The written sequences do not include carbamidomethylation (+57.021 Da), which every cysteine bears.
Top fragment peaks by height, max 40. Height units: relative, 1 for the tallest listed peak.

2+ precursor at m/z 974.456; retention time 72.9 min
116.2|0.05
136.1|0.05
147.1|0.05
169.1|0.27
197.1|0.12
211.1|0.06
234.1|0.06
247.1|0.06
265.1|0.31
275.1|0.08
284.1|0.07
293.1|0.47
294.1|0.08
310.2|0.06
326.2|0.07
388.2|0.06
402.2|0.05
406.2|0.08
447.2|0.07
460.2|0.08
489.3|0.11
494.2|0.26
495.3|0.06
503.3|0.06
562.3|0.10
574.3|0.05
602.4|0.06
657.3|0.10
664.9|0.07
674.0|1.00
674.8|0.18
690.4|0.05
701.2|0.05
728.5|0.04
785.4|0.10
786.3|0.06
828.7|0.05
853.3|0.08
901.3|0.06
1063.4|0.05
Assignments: 147.1 y1, 234.1 y2, 494.2 y4, 657.3 y5, 785.4 y7, 1063.4 y9, 674.0 y12(2+), 293.1 b2, 406.2 b3, 503.3 b4, 602.4 b5, 275.1 b2-H2O, 388.2 b3-H2O, 265.1 a2, 574.3 a5, 136.1 immonium Y, 495.3 y4 M+1, 786.3 y7 M+1
What it could be:
* EYLPVPGEYDGAYPYSK, 99%
Mods: none
Theoretical neutral mass: 1946.8938 Da
Bond coverage: 10 of 16
Neutral mass: 1946.897 Da
Order not shown by the fragments: E1-Y2, P6-E8, Y9-D10, G11-A12, P14-Y15

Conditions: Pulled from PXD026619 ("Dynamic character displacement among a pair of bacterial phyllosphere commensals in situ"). Organisms in this study: Rhizobium sp. Leaf68 and Sphingomonas sp. Leaf257. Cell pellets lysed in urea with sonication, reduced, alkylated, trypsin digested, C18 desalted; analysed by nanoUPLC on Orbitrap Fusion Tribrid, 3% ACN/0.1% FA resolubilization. Proteins were digested with trypsin. Setup: Orbitrap Fusion, HCD. Expect fragment mass errors of up to 0.5 m/z.